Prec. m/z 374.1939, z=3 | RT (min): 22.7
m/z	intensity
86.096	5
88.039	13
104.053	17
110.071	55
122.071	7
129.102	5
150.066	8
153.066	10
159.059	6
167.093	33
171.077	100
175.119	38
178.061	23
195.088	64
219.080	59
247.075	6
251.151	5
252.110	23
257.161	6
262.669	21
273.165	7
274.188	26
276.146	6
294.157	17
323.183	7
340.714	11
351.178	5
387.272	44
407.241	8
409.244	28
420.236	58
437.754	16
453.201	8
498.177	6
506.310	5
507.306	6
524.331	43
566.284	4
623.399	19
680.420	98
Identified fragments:
175.119 y1
274.188 y2
387.272 y3
524.331 y4
262.669 y4²⁺
623.399 y5
680.420 y6
340.714 y6²⁺
409.244 y7²⁺
273.165 y7³⁺
437.754 y8²⁺
247.075 b2
498.177 b5
257.161 y2-NH3
507.306 y4-NH3
88.039 a1
219.080 a2
167.093 int GH-CO
195.088 int GH
251.151 int HL
252.110 int GHG
294.157 int HGV
351.178 int GHGV
407.241 int GVHL
86.096 imm L/I
104.053 imm M
110.071 imm H
Proposed sequence: DMGHGVHLVR, probability 99%
Modifications: none; Theoretical neutral mass: 1119.5607 Da; Error: -0.8 ppm; Cleavages seen: 8 of 9; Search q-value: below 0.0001; Neutral mass: 1119.560 Da; Residues whose order the peaks leave open: D1-M2

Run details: The sample comes from Prevotella intermedia ATCC 25611 = DSM 20706. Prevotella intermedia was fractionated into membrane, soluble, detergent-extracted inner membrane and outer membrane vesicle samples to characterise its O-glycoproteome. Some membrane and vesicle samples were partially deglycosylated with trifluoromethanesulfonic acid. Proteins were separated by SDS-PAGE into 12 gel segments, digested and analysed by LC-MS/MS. Experimental condition: strain: ATCC 25611. Proteins were subjected to digestion with trypsin. Instrument used: Orbitrap Fusion Lumos.